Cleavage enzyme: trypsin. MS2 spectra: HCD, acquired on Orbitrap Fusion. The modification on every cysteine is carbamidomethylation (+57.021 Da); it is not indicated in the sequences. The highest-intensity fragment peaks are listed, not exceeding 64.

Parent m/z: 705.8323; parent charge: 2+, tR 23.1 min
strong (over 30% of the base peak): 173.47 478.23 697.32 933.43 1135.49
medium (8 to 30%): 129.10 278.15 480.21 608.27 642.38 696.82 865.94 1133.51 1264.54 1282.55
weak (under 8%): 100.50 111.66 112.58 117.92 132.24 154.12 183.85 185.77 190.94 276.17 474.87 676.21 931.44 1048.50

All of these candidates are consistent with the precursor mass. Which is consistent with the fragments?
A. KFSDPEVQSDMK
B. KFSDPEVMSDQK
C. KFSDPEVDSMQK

Answer: A (KFSDPEVQSDMK). A count of matched b and y ions gives 11 for A, 7 for B and 7 for C.

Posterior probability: 99%
Peaks accounted for:
| m/z | ion |
|---|---|
| 129.10 | y(1)-H2O |
| 276.17 | b(2) |
| 278.15 | y(2) |
| 478.23 | b(4) |
| 480.21 | y(4) |
| 608.27 | y(5) |
| 696.82 | p-H2O++ |
| 697.32 | p-NH3++ |
| 931.44 | b(8) |
| 933.43 | y(8) |
| 1133.51 | b(10) |
| 1135.49 | y(10) |
| 1264.54 | b(11) |
| 1282.55 | y(11) |